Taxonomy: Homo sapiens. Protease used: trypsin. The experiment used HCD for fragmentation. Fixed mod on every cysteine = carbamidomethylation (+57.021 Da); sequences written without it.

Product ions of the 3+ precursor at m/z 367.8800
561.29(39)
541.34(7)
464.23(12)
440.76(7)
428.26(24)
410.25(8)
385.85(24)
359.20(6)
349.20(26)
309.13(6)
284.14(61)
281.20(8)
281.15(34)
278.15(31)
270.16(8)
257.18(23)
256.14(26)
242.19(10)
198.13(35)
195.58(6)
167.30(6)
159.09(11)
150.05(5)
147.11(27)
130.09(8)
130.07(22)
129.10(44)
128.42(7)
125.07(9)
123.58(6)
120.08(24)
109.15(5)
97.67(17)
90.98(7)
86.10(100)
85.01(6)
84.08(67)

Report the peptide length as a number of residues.
The peptide is 8 residues long.

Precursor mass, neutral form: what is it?
1100.618 Da, found by subtracting 1.00728 from the m/z and multiplying the difference by 3.

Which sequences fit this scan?
KLWIPWMK
Match confidence: near certain, 99%

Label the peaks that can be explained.
- 84.08: immonium K-NH3
- 86.10: immonium L/I
- 129.10: y1-H2O
- 130.09: y1-NH3
- 147.11: y1
- 159.09: immonium W
- 242.19: b2
- 256.14: int PW-CO
- 278.15: y2
- 281.15: y4^2+
- 284.14: int PW
- 410.25: b3-H2O
- 428.26: b3
- 464.23: y3
- 541.34: b4
- 561.29: y4

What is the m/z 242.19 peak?
At m/z 242.19: b2, corresponding to the first 2 residues (KL), charge 1+.